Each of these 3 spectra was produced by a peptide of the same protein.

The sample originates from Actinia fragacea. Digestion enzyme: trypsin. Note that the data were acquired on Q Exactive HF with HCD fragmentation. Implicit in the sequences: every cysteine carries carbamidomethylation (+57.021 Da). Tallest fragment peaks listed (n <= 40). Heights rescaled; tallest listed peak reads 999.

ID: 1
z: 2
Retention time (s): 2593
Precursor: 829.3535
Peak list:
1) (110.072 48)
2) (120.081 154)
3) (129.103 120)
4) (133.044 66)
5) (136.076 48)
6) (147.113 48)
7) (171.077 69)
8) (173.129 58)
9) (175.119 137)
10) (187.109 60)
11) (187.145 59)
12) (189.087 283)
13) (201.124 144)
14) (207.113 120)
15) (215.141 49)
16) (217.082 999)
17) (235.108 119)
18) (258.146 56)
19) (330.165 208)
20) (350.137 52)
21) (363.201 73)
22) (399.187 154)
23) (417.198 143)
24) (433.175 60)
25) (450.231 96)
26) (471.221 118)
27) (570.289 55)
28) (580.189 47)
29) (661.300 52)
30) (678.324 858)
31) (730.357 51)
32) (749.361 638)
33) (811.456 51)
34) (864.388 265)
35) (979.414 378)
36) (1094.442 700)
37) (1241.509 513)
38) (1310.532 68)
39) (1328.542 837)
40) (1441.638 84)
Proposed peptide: SEISFDDDAPMSSTR
Probability correct: 99%
Peaks accounted for:
imm. F: 120.081
int IS-CO: 173.129
y1: 175.119
a2: 189.087
int IS: 201.124
int SF-CO: 207.113
b2: 217.082
int SF: 235.108
b3: 330.165
int SFD: 350.137
y3: 363.201
b4-H2O: 399.187
b4: 417.198
y4: 450.231
y6-NH3: 661.300
y6: 678.324
y7: 749.361
y8: 864.388
y9: 979.414
y10: 1094.442
y11: 1241.509
y12-H2O: 1310.532
y12: 1328.542
y13: 1441.638

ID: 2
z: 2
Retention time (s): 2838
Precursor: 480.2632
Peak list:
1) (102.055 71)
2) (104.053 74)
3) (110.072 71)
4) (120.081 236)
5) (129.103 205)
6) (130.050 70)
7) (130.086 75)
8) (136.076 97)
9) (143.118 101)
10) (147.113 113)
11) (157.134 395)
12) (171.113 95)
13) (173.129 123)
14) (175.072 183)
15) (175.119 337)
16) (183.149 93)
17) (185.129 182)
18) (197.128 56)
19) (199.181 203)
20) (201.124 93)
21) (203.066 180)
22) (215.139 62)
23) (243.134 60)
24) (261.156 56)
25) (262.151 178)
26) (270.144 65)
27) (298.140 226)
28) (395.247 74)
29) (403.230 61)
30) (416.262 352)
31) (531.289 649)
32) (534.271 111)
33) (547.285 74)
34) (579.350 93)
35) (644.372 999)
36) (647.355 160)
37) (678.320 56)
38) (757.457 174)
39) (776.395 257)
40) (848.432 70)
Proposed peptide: DSIIDQLR
Probability correct: 99%
Peaks accounted for:
int SI-CO: 173.129
a2: 175.072
y1: 175.119
int SI: 201.124
b2: 203.066
b3-H2O: 298.140
y3: 416.262
y4: 531.289
y5: 644.372
y6: 757.457

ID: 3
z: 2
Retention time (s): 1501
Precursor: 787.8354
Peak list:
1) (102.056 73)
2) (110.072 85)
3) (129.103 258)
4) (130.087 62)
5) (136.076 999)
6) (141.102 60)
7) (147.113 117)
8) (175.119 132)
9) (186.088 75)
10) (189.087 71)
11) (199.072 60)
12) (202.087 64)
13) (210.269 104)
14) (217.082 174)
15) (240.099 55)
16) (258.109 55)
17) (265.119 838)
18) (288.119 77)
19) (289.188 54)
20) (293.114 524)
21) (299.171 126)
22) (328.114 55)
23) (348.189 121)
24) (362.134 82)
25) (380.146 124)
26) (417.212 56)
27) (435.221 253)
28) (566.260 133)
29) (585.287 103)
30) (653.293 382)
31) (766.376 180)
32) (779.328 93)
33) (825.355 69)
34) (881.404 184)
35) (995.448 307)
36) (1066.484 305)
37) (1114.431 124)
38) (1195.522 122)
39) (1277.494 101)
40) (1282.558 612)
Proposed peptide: YESEANDLSMSSNK
Probability correct: 99%
Peaks accounted for:
imm. E: 102.056
y1-H2O: 129.103
y1-NH3: 130.087
imm. Y: 136.076
y1: 147.113
int AN: 186.088
int ES-CO: 189.087
int ES-H2O: 199.072
int ES: 217.082
a2: 265.119
int SEA: 288.119
b2: 293.114
y3: 348.189
b3-H2O: 362.134
b3: 380.146
y4-H2O: 417.212
y4: 435.221
y5: 566.260
y6: 653.293
y7: 766.376
p-NH3^2: 779.328
y8: 881.404
y9: 995.448
y10: 1066.484
y11: 1195.522
y12: 1282.558

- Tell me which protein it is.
  Major antigen-like (LOC116302483, A0A6P8IMP2, Actinia tenebrosa).